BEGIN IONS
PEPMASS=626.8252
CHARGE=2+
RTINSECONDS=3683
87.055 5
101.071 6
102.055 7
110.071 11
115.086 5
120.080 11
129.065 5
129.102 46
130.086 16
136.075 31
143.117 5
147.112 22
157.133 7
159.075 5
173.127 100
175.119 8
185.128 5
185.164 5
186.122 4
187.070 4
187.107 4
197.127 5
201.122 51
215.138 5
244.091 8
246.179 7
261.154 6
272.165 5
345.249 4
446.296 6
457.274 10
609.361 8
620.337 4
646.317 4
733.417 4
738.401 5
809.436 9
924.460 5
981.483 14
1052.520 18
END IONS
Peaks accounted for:
147.112	y1 +K
246.179	y2 +V
345.249	y3 +V
446.296	y4 +T
609.361	y5 +Y
738.401	y6 +E
809.436	y7 +A
924.460	y8 +N[Deamidated]
981.483	y9 +G
1052.520	y10 +A
201.122	b2 +SL
129.102	y1-H2O
130.086	y1-NH3
173.127	a2
101.071	internal AG-CO
129.065	internal AG
157.133	internal LA-CO
159.075	internal N[Deamidated]A-CO
185.128	internal LA
187.070	internal N[Deamidated]A
244.091	internal AGN[Deamidated]
102.055	immonium E
136.075	immonium Y
Sequence: SLAGN[Deamidated]AEYTVVK
Confidence: confident
Not ruled out: none
Mods: deamidation on N5
Monoisotopic mass: 1251.6347 Da
Matched intensity: 79%
Bonds covered: 10 of 11
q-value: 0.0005
Measured neutral mass: 1251.636 Da
Stretches of unproven order: S1-L2

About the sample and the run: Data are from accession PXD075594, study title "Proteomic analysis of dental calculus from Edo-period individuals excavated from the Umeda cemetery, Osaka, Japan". Experimental condition: organism: Homo sapiens; material: dental calculus (archaeological). Protein cleavage by trypsin. Spectra were recorded on Q Exactive Plus using HCD fragmentation.